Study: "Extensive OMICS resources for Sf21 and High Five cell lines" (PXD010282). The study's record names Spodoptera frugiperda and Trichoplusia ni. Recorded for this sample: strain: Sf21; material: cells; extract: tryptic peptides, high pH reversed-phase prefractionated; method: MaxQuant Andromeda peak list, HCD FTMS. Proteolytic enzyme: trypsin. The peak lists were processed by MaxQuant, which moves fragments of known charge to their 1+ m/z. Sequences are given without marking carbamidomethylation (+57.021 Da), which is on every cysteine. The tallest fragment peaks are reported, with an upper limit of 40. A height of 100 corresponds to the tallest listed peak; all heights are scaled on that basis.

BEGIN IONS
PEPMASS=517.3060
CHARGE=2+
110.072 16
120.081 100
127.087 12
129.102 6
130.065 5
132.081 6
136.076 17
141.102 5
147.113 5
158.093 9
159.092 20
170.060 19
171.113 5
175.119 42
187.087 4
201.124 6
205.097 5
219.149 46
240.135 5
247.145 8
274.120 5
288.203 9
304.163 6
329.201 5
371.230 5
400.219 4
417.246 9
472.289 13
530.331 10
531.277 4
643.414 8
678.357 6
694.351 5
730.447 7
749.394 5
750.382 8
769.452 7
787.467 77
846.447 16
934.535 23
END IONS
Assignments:
mz,ion
175.119,y1 +R
417.246,y3 +LE
530.331,y4 +L
643.414,y5 +L
787.467,y7 +GS
934.535,y8 +F
247.145,b2 +VF
304.163,b3 +G
730.447,b7
158.093,y1-NH3
400.219,y3-NH3
769.452,y7-H2O
219.149,a2
201.124,int. SL
205.097,int. FG
371.230,int. GSLL
120.081,F immonium
Leading candidate: VFGSLLLER (99%)
Molecular formula: C48H80N12O13; Theoretical neutral mass: 1032.5968 Da; Precursor mass error: +0.6 ppm; Cleavages seen: 8 of 8; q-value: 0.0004; Order not shown by the fragments: none